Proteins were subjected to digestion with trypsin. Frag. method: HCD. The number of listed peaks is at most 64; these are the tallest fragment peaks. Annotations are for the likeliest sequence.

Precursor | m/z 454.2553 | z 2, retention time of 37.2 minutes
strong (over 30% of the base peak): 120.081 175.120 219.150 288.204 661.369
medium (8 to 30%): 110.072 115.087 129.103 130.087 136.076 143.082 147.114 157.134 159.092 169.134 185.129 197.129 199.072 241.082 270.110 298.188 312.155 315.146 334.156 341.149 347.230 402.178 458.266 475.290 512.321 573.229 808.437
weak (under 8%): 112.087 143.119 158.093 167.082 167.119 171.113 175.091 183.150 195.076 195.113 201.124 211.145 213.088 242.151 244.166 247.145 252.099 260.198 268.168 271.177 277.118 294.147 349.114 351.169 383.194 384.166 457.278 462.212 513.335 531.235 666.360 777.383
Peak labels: y1 = 147.114, y2 = 260.198, y3 = 347.230, y4 = 475.290, y5 = 661.369, y6 = 808.437, b2 = 247.145, y1-H2O = 129.103, y1-NH3 = 130.087, y4-H2O = 457.278, y4-NH3 = 458.266, a2 = 219.150, WQS-H2O internal = 384.166, WQS internal = 402.178, FWQ internal = 462.212, immonium F = 120.081, immonium W = 159.092
Candidates:
1. VFWQSIK [99%]
Formula: C45H66N10O10; Calculated monoisotopic mass: 906.4963 Da; Precursor mass error: -0.3 ppm; Explained intensity: 43%; Bond coverage: 6 of 6; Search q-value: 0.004; Neutral mass: 906.496 Da; Stretches of unproven order: none